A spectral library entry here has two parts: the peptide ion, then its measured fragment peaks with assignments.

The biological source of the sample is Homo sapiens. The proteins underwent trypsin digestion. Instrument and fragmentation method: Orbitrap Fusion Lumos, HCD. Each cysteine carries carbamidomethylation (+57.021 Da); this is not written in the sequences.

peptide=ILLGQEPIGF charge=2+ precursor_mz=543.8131
```
#1 120.081 [62] (imm. F)
#2 129.102 [10]
#3 136.076 [16]
#4 143.118 [8] (internal-LG-CO)
#5 147.113 [6]
#6 159.092 [7]
#7 166.086 [97] (y1)
#8 169.097 [7]
#9 171.113 [8] (internal-LG)
#10 175.119 [13]
#11 177.102 [48]
#12 178.233 [20]
#13 183.149 [32] (internal-PI-CO)
#14 186.087 [11] (internal-GQ)
#15 197.128 [10]
#16 199.180 [30] (a2)
#17 201.123 [10]
#18 211.144 [20] (internal-PI)
#19 212.103 [40]
#20 213.087 [6]
#21 214.118 [10]
#22 215.139 [10]
#23 223.107 [100] (y2)
#24 227.175 [37] (b2)
#25 228.134 [8]
#26 229.118 [10]
#27 248.160 [6]
#28 258.108 [6] (internal-QE)
#29 268.165 [7] (internal-PIG)
#30 299.171 [22] (internal-LGQ)
#31 300.155 [7]
#32 315.129 [11] (internal-GQE)
#33 319.197 [8]
#34 324.228 [8]
#35 332.160 [6]
#36 339.166 [11]
#37 340.259 [5] (b3)
#38 347.170 [8]
#39 355.160 [6] (internal-QEP)
#40 357.177 [7]
#41 375.166 [22]
#42 412.254 [14] (internal-LLGQ)
#43 418.266 [8]
#44 428.214 [23] (internal-LGQE)
#45 433.244 [27] (y4)
#46 437.312 [6]
#47 469.699 [15]
#48 496.279 [9]
#49 513.304 [7]
#50 515.259 [8]
#51 525.267 [11]
#52 525.339 [9] (b5)
#53 541.298 [18]
#54 546.262 [11]
#55 549.306 [6]
#56 609.363 [9]
#57 626.387 [6] (a6)
#58 637.356 [8] (b6-NH3)
#59 638.352 [11]
#60 654.382 [37] (b6)
#61 674.360 [6]
#62 751.434 [18] (b7)
#63 780.370 [7]
#64 806.445 [7]
```
How sure: 99%

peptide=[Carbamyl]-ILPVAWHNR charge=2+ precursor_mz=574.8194
```
#1 120.081 [4]
#2 129.102 [27] (a1)
#3 130.065 [2]
#4 136.076 [9]
#5 143.118 [3] (internal-VA-CO)
#6 155.081 [2]
#7 157.097 [38] (b1)
#8 158.092 [2] (y1-NH3)
#9 159.091 [3] (imm. W)
#10 167.081 [3]
#11 168.077 [4]
#12 169.133 [20] (internal-PV-CO)
#13 171.113 [3] (internal-VA)
#14 175.119 [8] (y1)
#15 183.149 [5] (internal-LP-CO)
#16 186.087 [8]
#17 197.128 [14] (internal-PV)
#18 199.107 [2]
#19 199.180 [3]
#20 211.144 [3] (internal-LP)
#21 217.133 [3]
#22 245.128 [2]
#23 268.165 [11] (internal-PVA)
#24 270.181 [8] (b2)
#25 272.171 [7]
#26 281.161 [2]
#27 282.144 [5]
#28 289.161 [5] (y2)
#29 299.141 [2]
#30 299.171 [11]
#31 310.212 [2] (internal-LPV)
#32 342.172 [5] (y5 2+)
#33 391.706 [5] (y6 2+)
#34 409.194 [3] (y3-NH3)
#35 409.230 [3]
#36 419.239 [2]
#37 425.732 [3]
#38 426.220 [11] (y3)
#39 440.232 [48] (y7 2+)
#40 459.266 [3]
#41 496.775 [6] (y8 2+)
#42 516.257 [2]
#43 546.290 [2]
#44 566.309 [2] (precursor-NH3 2+)
#45 568.251 [2]
#46 568.585 [2]
#47 591.303 [2] (internal-PVAWH)
#48 604.319 [2]
#49 606.335 [7]
#50 612.300 [21] (y4)
#51 659.372 [2]
#52 666.310 [2] (y5-NH3)
#53 683.337 [53] (y5)
#54 705.345 [2] (internal-PVAWHN)
#55 705.853 [3]
#56 706.347 [4]
#57 731.333 [2]
#58 753.404 [5]
#59 782.405 [19] (y6)
#60 850.456 [35]
#61 862.432 [7] (y7-NH3)
#62 879.458 [100] (y7)
#63 968.477 [2]
#64 992.542 [5] (y8)
```
How sure: 85%

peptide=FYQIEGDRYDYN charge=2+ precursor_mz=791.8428
```
#1 120.081 [15] (imm. F)
#2 133.061 [7] (y1)
#3 136.076 [35] (imm. Y)
#4 138.055 [10]
#5 143.081 [6]
#6 171.076 [13]
#7 175.119 [11]
#8 186.076 [6]
#9 204.086 [18]
#10 204.134 [14]
#11 210.087 [13]
#12 211.144 [7]
#13 214.155 [6]
#14 228.098 [11]
#15 230.113 [6]
#16 242.150 [8]
#17 283.144 [40] (a2)
#18 292.129 [11]
#19 298.176 [6]
#20 303.202 [26]
#21 311.139 [13] (b2)
#22 313.187 [9]
#23 341.181 [47]
#24 358.212 [16]
#25 359.215 [18]
#26 418.253 [5]
#27 430.288 [8]
#28 439.197 [19] (b3)
#29 445.244 [11]
#30 446.247 [17]
#31 450.271 [17]
#32 451.274 [25]
#33 457.281 [6]
#34 458.284 [13]
#35 488.250 [23]
#36 489.253 [39]
#37 517.321 [6]
#38 544.315 [6]
#39 545.316 [16]
#40 601.368 [9]
#41 607.246 [6]
#42 660.408 [14]
#43 661.411 [100]
#44 671.852 [14]
#45 716.393 [11]
#46 730.316 [8] (y5)
#47 730.430 [6]
#48 736.290 [9]
#49 748.443 [99]
#50 774.422 [21]
#51 849.371 [6]
#52 856.425 [7]
#53 885.336 [10] (y7-NH3)
#54 902.363 [23] (y7)
#55 960.400 [6]
#56 1014.379 [13] (y8-NH3)
#57 1031.406 [31] (y8)
#58 1127.460 [11] (y9-NH3)
#59 1144.489 [26] (y9)
#60 1245.642 [6]
#61 1255.519 [12] (y10-NH3)
#62 1272.545 [11] (y10)
#63 1287.563 [10] (b10)
#64 1342.695 [24]
```
How sure: 99%